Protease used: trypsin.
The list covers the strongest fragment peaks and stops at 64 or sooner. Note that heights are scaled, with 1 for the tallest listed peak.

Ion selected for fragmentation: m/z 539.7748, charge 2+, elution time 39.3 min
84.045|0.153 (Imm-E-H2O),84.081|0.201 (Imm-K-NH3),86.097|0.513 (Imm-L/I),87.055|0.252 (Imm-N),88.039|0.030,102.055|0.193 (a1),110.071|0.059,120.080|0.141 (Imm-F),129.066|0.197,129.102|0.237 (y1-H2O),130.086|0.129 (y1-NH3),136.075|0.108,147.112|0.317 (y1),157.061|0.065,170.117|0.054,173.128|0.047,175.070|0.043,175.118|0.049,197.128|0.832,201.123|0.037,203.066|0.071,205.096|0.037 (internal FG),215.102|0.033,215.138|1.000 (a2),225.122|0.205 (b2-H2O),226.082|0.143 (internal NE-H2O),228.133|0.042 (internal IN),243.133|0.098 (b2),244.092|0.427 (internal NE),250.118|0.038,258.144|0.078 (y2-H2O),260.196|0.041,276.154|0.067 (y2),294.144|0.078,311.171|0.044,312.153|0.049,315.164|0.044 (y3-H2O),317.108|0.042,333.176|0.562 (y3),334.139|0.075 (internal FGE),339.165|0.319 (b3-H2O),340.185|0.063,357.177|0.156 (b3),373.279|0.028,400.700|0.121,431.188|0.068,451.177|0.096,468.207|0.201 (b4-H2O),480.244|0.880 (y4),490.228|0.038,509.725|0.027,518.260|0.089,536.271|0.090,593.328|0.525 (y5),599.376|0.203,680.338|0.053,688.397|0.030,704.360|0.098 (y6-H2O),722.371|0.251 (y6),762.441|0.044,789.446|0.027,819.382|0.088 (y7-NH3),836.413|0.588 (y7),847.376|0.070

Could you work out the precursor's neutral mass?
Using (m/z − 1.00728) × 2, the mass is 1077.535 Da.

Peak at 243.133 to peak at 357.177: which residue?
Delta = 114.044; match: asparagine (N) (residue mass 114.043).

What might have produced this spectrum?
EINEIFGEK, 99%

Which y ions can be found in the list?
y1, y2, y3, y4, y5, y6 and y7.

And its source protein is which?
DUF3835 domain-containing protein (SMACR_05774, A0A8S8ZNG6), residues 75 to 83.

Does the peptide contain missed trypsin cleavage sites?
No site was missed.

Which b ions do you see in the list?
b2 and b3.